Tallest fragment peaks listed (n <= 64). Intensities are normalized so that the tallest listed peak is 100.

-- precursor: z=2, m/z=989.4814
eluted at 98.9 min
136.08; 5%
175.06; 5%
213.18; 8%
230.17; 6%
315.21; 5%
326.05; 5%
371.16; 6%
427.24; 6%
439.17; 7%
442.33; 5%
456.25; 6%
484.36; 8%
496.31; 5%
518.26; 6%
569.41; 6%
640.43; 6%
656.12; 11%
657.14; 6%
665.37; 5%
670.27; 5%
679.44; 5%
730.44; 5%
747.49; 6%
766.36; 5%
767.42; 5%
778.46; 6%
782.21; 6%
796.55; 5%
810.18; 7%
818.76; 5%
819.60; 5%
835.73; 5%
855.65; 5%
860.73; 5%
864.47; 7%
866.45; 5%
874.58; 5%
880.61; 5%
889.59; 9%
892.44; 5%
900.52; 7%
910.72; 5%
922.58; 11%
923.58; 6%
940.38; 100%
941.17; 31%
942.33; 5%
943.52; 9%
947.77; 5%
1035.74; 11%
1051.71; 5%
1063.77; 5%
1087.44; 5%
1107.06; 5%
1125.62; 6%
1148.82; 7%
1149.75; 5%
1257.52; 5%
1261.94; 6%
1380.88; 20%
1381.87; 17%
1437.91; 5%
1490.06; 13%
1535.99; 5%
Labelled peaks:
m/z 175.06: y1
m/z 213.18: b2-NH3
m/z 230.17: b2
m/z 442.33: b4
m/z 656.12: b6
m/z 657.14: b6+i
m/z 665.37: y6
m/z 778.46: y7
m/z 922.58: y9
m/z 923.58: y9+i
m/z 943.52: b9
m/z 1035.74: y10
m/z 1148.82: y11
m/z 1149.75: y11+i
m/z 1437.91: y14
Peptide candidates:
1. DNPDVDSSLLGSLFGTQGR	0.99
Mods: none | Formula: C83H132N24O32 | Monoisotopic mass: 1976.9439 Da | Precursor error: +2.2 ppm | Intensity explained: 20% | Backbone bonds with an ion: 10 of 18 | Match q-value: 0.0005 | From protein: Uncharacterized protein (TGME49_310300, S8G3J1) | Location: 911-929 | Species: Toxoplasma gondii | Observed mass: 1976.948 Da | Residues whose order the peaks leave open: D1-N2, P3-D4, G11-S12, F14-G18

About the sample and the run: The material is from Toxoplasma gondii. Cryo-EM structures of the Toxoplasma gondii conoid complexes were determined and conoid proteins identified. Proteomics of isolated conoid preparations (gel-separated, pooled sections) supported protein identification; a single run is deposited. Peptides were produced with trypsin as the protease. The peptides were measured on Orbitrap Eclipse. Expect fragment mass errors of up to 0.5 m/z.